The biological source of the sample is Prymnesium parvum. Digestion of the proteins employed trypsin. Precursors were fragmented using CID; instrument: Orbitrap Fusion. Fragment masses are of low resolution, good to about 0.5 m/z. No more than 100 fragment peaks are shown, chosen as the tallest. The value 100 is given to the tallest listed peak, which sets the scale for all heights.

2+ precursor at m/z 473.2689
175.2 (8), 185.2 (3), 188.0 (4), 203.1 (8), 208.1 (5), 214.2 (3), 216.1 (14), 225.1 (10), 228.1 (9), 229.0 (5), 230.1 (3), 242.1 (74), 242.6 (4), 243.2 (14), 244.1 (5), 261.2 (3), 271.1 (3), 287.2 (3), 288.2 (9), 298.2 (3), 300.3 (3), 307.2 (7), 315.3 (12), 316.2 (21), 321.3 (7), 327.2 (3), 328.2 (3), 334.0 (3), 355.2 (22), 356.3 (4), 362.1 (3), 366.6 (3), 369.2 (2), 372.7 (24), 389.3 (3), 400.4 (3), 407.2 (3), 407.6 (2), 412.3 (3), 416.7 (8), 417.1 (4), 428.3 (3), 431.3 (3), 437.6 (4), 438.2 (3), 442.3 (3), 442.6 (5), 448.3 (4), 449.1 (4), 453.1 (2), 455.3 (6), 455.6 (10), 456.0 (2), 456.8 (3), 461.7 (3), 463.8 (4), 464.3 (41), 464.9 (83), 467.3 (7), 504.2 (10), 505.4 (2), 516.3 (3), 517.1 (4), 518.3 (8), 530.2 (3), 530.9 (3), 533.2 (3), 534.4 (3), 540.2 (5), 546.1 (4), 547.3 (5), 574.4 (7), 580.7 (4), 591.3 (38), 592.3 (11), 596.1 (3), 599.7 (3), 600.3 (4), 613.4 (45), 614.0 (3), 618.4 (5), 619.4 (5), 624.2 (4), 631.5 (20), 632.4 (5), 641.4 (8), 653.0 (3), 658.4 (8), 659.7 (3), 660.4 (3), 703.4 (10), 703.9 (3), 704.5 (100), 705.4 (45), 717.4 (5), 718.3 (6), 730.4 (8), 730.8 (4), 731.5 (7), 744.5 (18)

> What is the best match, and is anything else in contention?
LQLSSELR (very strong)

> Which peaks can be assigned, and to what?
175.2: y1+
214.2: a2+
225.1: b2-NH3+
242.1: b2+
288.2: y2+
355.2: b3+
356.3: b3+ M+1
442.3: b4+
464.3: p-H2O++
504.2: y4+
505.4: y4+ M+1
591.3: y5+
592.3: y5+ M+1
641.4: b6-NH3+
658.4: b6+
704.5: y6+
705.4: y6+ M+1

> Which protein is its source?
Peptidase M50 domain-containing protein (AB1Y20_015797, A0AB34JYX0), residues 218 to 225.

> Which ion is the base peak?
m/z 704.5 is y6+: the last 6 residues (LSSELR), charge 1+.

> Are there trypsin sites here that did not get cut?
None were missed.